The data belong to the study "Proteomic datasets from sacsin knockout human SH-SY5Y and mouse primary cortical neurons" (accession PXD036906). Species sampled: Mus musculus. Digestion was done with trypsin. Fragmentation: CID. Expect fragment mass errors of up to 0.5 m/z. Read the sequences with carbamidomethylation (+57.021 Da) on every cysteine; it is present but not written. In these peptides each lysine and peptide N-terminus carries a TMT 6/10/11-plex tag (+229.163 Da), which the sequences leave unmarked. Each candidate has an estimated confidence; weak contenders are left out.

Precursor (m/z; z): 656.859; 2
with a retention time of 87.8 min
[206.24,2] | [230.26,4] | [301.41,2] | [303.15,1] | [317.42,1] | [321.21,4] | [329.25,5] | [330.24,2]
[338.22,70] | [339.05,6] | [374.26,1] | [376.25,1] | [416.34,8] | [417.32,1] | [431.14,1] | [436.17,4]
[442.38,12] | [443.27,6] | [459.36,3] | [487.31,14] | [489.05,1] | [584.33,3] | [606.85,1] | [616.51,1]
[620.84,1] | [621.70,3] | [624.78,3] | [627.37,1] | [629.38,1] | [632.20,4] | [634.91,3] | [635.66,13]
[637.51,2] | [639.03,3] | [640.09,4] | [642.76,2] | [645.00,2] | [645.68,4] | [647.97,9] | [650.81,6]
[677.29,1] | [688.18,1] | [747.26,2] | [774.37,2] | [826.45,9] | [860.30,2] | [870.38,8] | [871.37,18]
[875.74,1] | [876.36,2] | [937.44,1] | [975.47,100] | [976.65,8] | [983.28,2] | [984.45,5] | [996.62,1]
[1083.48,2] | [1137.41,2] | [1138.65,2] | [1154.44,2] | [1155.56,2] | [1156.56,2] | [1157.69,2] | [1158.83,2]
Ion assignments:
- 338.22: y2+ +YR
- 826.45: y6+
- 487.31: b3+ +SGI
- 584.33: b4+ +P
- 975.47: b7+ +YLD
- 321.21: y2-NH3+
- 436.17: y3-NH3+
- 459.36: a3+
- 647.97: precursor-H2O++
- 976.65: b7+ isotope
Putative IDs: {"SGIPYLDYR": "99%"}
Formula: C58[13C]4H94N13[15N]O17
Monoisotopic mass: 1311.7026 Da
Matched intensity: 57%
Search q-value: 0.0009
Organism: Mus musculus
Measured neutral mass: 1311.703 Da
Residues whose order the peaks leave open: S1-I3, Y5-D7, Y8-R9